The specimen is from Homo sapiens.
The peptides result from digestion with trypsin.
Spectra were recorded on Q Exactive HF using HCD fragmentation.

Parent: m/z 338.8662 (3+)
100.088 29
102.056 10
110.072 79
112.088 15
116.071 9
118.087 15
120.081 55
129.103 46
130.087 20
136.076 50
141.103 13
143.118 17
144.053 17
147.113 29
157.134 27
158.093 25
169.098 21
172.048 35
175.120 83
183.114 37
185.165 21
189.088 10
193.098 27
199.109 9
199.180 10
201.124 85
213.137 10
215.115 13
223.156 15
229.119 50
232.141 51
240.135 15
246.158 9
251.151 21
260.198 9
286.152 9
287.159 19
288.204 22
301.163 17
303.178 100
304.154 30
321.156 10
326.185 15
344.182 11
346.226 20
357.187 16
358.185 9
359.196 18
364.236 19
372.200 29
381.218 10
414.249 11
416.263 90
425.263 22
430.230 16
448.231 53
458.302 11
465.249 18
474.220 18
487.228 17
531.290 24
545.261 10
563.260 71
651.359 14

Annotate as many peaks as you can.
| m/z | ion |
|---|---|
| 175.120 | y1 +R |
| 288.204 | y2 +I |
| 425.263 | y3 +H |
| 213.137 | y3(2+) |
| 651.359 | y5 +PE |
| 326.185 | y5(2+) |
| 251.151 | b2 +HL |
| 364.236 | b3 +L |
| 158.093 | y1-NH3 |
| 346.226 | b3-H2O |
| 223.156 | a2 |
| 102.056 | Imm-E |
| 110.072 | Imm-H |
| 112.088 | Imm-R-NH3 |

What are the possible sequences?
{"HLLPEHIR": 0.98}

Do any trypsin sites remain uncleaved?
None were missed.

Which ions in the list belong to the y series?
y1, y2, y3 and y5.

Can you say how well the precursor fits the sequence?
m/z calculated: 338.8663. Resulting error: -0.3 ppm.